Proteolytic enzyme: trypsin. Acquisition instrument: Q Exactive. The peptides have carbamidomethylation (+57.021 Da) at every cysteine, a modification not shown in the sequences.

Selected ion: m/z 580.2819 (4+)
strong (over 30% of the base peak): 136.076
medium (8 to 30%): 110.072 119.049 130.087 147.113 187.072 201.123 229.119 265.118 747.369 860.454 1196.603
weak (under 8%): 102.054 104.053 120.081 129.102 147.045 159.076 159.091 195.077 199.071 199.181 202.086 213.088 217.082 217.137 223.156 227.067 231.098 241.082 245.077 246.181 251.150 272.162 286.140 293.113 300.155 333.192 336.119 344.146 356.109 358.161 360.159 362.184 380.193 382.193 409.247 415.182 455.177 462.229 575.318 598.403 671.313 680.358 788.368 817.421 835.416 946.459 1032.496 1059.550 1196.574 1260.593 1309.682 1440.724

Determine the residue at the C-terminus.
Lysine, K.

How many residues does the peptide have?
Peptide length = 19 residues.

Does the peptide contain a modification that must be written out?
Negative.

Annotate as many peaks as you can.
mz,ion
102.054,Imm-E
104.053,Imm-M
110.072,Imm-H
129.102,y1-H2O
130.087,y1-NH3
136.076,Imm-Y
147.113,y1
201.123,internal DL-CO
217.082,internal ED-CO
223.156,internal LH-CO
227.067,internal ED-H2O
229.119,internal DL
245.077,internal ED
246.181,y2
251.150,internal LH
265.118,a2
293.113,b2
336.119,internal GDY
344.146,internal DLD
358.161,internal EDL
360.159,internal DIM
362.184,internal HLE-H2O
380.193,internal HLE
382.193,internal MLH
409.247,y3
680.358,y6
817.421,y7
946.459,y8
1059.550,y9
1196.603,y10
1309.682,y11
1440.724,y12

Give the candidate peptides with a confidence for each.
YEEDLDIMLHLEHVGDYVK (0.99)
Likely co-fragmented peptide: DALLGDIEWK/2 at m/z 580.30, with b2 187.072, b3 300.155, y2 333.192, y4 575.318, y6 747.369, y7 860.454